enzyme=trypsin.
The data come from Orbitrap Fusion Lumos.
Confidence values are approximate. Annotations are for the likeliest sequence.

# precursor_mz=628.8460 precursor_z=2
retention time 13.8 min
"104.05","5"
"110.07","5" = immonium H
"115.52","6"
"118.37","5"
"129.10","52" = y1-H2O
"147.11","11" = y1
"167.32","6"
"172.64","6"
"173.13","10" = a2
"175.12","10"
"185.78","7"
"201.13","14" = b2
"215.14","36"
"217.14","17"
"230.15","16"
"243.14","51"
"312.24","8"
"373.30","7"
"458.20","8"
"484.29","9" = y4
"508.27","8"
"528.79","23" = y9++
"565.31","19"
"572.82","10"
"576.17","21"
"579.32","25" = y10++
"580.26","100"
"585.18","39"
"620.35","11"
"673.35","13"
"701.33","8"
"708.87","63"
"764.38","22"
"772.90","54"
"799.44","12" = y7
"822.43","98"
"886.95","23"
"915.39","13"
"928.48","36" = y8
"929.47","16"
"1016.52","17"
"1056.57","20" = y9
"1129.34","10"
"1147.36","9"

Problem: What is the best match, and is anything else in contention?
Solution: VTKEDSLLSHK [99%]

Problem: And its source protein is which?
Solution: Band 4.1-like protein 5 (EPB41L5, Q9HCM4), residues 577 to 587.

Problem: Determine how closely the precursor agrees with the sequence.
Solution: theoretical_mz=628.8459; error=+0.2 ppm.

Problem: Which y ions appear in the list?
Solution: y1, y4, y7, y8, y9 and y10.